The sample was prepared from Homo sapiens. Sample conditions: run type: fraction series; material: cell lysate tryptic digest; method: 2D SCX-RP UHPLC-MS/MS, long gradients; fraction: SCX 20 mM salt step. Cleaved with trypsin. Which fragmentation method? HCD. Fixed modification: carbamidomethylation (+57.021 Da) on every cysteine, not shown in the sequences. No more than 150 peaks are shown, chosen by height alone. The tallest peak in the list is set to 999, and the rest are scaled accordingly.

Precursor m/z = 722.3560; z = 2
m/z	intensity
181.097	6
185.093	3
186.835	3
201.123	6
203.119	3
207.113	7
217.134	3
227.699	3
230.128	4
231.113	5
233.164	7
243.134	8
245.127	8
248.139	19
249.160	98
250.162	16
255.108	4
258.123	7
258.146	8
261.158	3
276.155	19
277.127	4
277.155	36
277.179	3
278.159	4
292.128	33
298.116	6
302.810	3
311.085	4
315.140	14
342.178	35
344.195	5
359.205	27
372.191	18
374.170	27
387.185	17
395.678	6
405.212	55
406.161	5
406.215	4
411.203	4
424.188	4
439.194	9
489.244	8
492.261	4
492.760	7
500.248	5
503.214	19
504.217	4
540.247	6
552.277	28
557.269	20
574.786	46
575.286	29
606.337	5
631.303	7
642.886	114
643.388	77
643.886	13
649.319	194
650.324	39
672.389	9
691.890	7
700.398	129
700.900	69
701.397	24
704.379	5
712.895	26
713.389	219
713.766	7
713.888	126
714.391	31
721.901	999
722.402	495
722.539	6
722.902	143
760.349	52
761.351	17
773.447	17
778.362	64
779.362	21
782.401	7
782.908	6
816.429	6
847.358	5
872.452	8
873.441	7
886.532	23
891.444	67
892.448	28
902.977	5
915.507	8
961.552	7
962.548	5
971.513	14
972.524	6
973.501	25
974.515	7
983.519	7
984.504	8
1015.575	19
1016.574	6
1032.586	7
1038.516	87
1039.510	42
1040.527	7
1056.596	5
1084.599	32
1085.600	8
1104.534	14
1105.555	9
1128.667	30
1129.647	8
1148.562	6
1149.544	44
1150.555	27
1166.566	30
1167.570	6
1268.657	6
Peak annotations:
276.155 y2+
649.319 y5+
778.362 y6+
1166.566 y9+
277.155 b2+
405.212 b3+
552.277 b4+
1038.516 b8+
258.146 y2-H2O+
387.185 y3-H2O+
631.303 y5-H2O+
760.349 y6-H2O+
1148.562 y9-H2O+
574.786 y9-H2O++
873.441 b7-H2O+
1149.544 b9-H2O+
249.160 a2+
217.134 int PF-CO
233.164 int FI-CO
243.134 int IE
245.127 int PF
261.158 int FI
292.128 int YQ
374.170 int EPF
406.161 int FEE
439.194 int YQF
503.214 int EPFE
250.162 a2+ isotope
278.159 b2+ isotope
406.215 b3+ isotope
504.217 int EPFE isotope
575.286 y9-H2O++ isotope
650.324 y5+ isotope
761.351 y6-H2O+ isotope
779.362 y6+ isotope
1039.510 b8+ isotope
1150.555 b9-H2O+ isotope
1167.570 y9+ isotope
Putative peptide: LYQFIEPFEEK via the M+1 peak (probable)
PTMs: none
Calculated mass: 1441.7129 Da
Protein match: CCR4-NOT transcription complex subunit 10 (CNOT10, Q9H9A5)
Species: Homo sapiens
Observed mass: 1442.697 Da (M+1 peak)
Residues the ladder does not order: L1-Y2, P7-F8, E10-K11